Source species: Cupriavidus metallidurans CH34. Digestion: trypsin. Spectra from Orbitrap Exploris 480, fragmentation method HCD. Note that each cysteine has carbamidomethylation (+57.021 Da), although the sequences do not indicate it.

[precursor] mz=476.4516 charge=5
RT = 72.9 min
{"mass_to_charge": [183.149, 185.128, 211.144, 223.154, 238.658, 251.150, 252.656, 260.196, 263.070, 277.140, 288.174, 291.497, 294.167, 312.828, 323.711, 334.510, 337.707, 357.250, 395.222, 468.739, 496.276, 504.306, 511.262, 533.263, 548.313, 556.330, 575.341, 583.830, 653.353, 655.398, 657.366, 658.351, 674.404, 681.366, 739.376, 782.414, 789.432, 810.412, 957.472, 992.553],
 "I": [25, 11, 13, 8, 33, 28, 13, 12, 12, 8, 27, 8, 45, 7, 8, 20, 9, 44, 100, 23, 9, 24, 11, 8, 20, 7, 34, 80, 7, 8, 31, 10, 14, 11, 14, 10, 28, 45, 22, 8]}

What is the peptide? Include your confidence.
1) RHPLAVDM[+15.9949]EFAARPDGLEPLK [confident]

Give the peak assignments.
260.196 → y(2)
357.250 → y(3)
548.313 → y(10)²⁺
583.830 → y(11)²⁺
657.366 → y(12)²⁺
294.167 → b(2)
504.306 → b(4)
252.656 → b(4)²⁺
575.341 → b(5)
288.174 → b(5)²⁺
674.404 → b(6)
337.707 → b(6)²⁺
789.432 → b(7)
395.222 → b(7)²⁺
468.739 → b(8)²⁺
312.828 → b(8)³⁺
533.263 → b(9)²⁺
277.140 → b(2)-NH3
183.149 → internal-PL-CO
185.128 → internal-LA
211.144 → internal-PL
263.070 → internal-DM[+15.9949]
496.276 → internal-PLAVD

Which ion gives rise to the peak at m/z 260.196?
m/z: 260.196 | Ion: y(2) | Description: the last 2 residues (LK), charge 1+